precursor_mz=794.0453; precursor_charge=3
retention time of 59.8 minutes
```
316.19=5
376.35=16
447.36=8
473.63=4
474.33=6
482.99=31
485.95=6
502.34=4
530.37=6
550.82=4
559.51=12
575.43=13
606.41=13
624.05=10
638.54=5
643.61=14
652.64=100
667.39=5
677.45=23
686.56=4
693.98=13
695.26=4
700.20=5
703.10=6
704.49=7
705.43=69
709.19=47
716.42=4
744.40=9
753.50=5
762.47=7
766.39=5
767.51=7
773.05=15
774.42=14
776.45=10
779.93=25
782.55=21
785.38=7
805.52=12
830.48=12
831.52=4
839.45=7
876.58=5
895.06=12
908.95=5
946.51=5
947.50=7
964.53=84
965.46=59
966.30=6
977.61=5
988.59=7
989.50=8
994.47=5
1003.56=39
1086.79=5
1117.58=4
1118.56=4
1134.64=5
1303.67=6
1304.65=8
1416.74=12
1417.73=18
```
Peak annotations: 766.39 y7; 964.53 y9 +PT; 482.99 y9(2+); 1134.64 y11 +GL; 530.37 b3 +[TMT6plex]-ATQ; 716.42 b4 +W; 830.48 b5 +N; 988.59 b7 +SA; 1117.58 b8 +E; 1303.67 b10 +EG; 652.64 b10(2+); 1416.74 b11 +L; 709.19 b11(2+); 946.51 y9-H2O; 947.50 y9-NH3; 643.61 b10-H2O(2+); 502.34 a3; 624.05 b9(2+) or y12-NH3(2+); 831.52 b5 M+1; 965.46 y9 M+1
Top hit: [TMT6plex]-ATQWNSAEEGLPTNSTSDSR
Confidence: 99%
PTMs: a TMT 6/10/11-plex tag on the N-terminus; Formula: C95[13C]4H155N28[15N]O39; Intensity explained: 47%; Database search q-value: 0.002; Measured neutral mass: 2379.114 Da; Order not shown by the fragments: A1-Q3, S6-A7, P12-T13, N14-R20

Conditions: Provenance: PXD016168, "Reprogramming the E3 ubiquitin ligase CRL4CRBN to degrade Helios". This sample is of Homo sapiens origin. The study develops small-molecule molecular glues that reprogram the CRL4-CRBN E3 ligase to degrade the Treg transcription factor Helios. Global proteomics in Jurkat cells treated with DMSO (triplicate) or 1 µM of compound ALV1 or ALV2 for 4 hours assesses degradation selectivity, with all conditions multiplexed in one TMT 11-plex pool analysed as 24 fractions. Conditions of this sample: run type: fraction series; strain: Jurkat; material: cells; health: T-cell acute lymphoblastic leukemia cell line; time: 4 hours; tmt channels: vehicle (DMSO) x3, ALV1 1 µM, ALV2 1 µM; fraction: 22. Cleaved with trypsin. The fragmentation method was CID, and the measurements were made on Orbitrap Fusion Lumos. MS2 resolution: low (0.5 m/z tolerance).